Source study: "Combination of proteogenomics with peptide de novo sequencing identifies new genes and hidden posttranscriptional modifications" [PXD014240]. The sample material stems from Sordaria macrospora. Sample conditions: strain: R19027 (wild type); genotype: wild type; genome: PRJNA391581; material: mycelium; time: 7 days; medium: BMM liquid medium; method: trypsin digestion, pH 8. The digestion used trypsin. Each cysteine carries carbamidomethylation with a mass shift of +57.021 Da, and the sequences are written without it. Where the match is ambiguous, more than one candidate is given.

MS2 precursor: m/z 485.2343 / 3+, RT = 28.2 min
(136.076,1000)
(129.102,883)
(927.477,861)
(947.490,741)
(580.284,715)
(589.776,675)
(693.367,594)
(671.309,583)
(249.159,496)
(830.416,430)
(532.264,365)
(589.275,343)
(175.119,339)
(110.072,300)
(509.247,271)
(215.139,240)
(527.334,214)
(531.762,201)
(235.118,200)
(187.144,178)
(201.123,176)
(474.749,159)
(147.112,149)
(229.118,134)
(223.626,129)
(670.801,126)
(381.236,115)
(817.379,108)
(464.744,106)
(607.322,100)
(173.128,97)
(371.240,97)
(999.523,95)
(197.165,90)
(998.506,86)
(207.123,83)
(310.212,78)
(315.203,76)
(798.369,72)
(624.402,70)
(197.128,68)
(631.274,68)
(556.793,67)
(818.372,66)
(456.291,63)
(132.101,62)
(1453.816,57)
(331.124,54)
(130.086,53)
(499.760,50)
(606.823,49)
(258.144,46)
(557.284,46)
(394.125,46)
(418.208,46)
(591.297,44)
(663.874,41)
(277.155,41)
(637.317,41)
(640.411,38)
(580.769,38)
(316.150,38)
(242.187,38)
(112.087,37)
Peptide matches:
1. LYDDLSVSDRDR | 99%
Formula: C60H96N18O24; Bonds covered: 6 of 11; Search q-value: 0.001; Organism: Sordaria macrospora; Precursor neutral mass: 1452.681 Da
Assigned peaks: y1 (175.119); y3^2 (223.626); y8 (947.490); y9^2 (531.762); y10^2 (589.275); y11^2 (670.801); b2 (277.155); y5-NH3 (631.274); y7-NH3 (817.379); a2 (249.159); int(DLS) (316.150); int(YDD) (394.125); imm. R-NH3 (112.087); imm. Y (136.076)